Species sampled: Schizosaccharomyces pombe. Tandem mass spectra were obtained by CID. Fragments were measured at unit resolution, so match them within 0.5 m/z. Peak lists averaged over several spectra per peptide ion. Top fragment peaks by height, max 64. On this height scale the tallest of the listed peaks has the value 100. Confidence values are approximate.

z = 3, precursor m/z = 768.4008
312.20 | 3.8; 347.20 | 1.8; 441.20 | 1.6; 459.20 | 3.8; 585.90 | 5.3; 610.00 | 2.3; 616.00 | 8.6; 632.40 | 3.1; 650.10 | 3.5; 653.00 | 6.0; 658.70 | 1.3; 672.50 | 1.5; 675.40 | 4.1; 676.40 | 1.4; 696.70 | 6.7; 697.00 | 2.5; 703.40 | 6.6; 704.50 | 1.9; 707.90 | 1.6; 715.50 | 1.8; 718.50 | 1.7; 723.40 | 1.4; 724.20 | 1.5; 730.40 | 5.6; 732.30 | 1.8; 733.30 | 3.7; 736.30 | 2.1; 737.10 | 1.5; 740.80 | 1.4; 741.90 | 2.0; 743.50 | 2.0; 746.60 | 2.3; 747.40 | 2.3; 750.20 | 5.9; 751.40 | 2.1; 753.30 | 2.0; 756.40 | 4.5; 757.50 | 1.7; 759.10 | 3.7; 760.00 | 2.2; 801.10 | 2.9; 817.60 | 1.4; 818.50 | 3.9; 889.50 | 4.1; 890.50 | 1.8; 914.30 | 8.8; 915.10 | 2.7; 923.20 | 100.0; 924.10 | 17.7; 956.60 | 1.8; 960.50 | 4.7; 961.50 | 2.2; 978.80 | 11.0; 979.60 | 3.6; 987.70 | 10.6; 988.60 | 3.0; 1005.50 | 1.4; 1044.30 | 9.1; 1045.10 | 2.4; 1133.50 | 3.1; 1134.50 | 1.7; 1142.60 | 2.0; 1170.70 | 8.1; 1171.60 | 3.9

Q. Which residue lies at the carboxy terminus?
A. That is lysine (K).

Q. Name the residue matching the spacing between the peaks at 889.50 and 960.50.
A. Observed difference: 71.00. Matching residue: alanine (A). Residue mass: 71.04.

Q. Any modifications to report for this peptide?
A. None to report.

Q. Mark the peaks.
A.
632.40: y6
703.40: y7
818.50: y8
889.50: y9
960.50: y10
1170.70: y12
585.90: y12²⁺
650.10: y13²⁺
923.20: y18²⁺
987.70: y19²⁺
1044.30: y20²⁺
459.20: b4
1133.50: b10
801.10: b15²⁺
914.30: y18-H2O²⁺
312.20: b3-H2O
616.00: b11²⁺ or y18³⁺
978.80: y19-H2O²⁺ or b19²⁺
704.50: y7 iso1
890.50: y9 iso1
961.50: y10 iso1
1134.50: b10 iso1
1171.60: y12 iso1

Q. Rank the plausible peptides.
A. DTLEPNTPHKPLAADAGLDSLK
Probability correct: 99%

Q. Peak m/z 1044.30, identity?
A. The ion y20²⁺ accounts for m/z 1044.30: the last 20 residues (LEPNTPHKPLAADAGLDSLK), charge 2+.

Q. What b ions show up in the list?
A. b4, b10 and b15.